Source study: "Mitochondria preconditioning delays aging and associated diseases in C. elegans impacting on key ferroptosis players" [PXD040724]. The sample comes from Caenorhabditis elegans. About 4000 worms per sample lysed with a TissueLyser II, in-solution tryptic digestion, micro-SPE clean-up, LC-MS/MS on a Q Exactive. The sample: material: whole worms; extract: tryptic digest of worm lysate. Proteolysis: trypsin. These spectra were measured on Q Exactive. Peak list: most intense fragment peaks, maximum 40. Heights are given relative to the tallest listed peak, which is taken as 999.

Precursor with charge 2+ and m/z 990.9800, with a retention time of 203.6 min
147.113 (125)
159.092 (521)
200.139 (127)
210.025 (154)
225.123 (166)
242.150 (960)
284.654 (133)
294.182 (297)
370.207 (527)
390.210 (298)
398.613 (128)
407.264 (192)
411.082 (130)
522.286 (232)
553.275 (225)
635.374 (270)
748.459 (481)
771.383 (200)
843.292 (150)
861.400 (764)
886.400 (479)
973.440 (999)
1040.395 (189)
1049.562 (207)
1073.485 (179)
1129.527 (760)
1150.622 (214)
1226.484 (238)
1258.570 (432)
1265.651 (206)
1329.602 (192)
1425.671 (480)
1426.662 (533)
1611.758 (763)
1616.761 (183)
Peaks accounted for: 147.113 y1, 294.182 y2, 407.264 y3, 522.286 y4, 635.374 y5, 748.459 y6, 1049.562 y8, 1150.622 y9, 1265.651 y10, 1425.671 y11, 1611.758 y12, 242.150 b2, 370.207 b3, 861.400 y13-H2O²⁺, 225.123 b2-NH3, 159.092 imm. W, 1426.662 y11 isotope
Proposed peptides:
1) IQQWC(cam)DTWDILDLFK: near certain
Elemental formula: C92H133N21O26S
Mass error: +0.2 ppm
Backbone bonds with an ion: 12 of 14
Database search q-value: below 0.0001
Source protein: Mitochondrial import receptor subunit tomm-70 (tomm-70, Q02335)
Protein positions: 193-207
Protein's organism: Caenorhabditis elegans